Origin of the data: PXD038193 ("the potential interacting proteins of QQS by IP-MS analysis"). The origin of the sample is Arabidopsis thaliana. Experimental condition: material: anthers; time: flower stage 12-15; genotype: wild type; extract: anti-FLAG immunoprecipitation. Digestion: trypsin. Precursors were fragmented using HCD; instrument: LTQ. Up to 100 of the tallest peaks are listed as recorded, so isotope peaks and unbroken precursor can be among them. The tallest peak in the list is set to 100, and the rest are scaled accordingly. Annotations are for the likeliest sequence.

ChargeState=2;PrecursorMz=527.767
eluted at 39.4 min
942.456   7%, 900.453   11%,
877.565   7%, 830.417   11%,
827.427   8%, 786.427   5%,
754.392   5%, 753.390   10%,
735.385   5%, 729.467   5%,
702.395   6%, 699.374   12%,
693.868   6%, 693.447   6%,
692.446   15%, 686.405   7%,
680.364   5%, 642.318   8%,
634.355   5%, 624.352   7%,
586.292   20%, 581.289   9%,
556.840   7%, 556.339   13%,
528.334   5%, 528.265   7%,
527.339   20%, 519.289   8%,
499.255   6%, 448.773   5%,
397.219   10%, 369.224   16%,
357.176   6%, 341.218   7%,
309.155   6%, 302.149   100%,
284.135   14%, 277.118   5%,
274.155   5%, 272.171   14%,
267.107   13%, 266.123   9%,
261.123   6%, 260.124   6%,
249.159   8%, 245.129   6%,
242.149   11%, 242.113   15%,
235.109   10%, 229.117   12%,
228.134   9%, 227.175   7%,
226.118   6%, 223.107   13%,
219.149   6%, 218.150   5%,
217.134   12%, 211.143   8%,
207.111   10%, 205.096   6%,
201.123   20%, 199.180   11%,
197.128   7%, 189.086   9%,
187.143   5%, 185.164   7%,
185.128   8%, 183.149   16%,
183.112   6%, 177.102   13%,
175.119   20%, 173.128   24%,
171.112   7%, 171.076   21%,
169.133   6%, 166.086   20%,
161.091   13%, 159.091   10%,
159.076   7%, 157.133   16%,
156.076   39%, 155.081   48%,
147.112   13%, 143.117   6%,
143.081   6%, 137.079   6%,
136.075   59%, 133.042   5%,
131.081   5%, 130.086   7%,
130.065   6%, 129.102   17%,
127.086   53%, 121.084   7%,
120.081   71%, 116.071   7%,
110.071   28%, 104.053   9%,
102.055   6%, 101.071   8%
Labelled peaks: 156.076 is y1 | 284.135 is y2 | 397.219 is y3 | 624.352 is y5 | 753.390 is y6 | 900.453 is y7 | 499.255 is y8(2+) | 155.081 is b2 | 302.149 is b3 | 266.123 is y2-H2O | 267.107 is y2-NH3 | 735.385 is y6-H2O | 127.086 is a2 | 274.155 is a3 | 341.218 is internal-NLL | 357.176 is internal-ENL | 101.071 is Q immonium | 102.055 is E immonium | 110.071 is H immonium | 120.081 is F immonium | 121.084 is F immonium 13C | 754.392 is y6 13C
What it could be:
1) GPFENLLQH: 0.99
Backbone bonds with an ion: 7 of 8
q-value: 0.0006
Residues the ladder does not order: N5-L6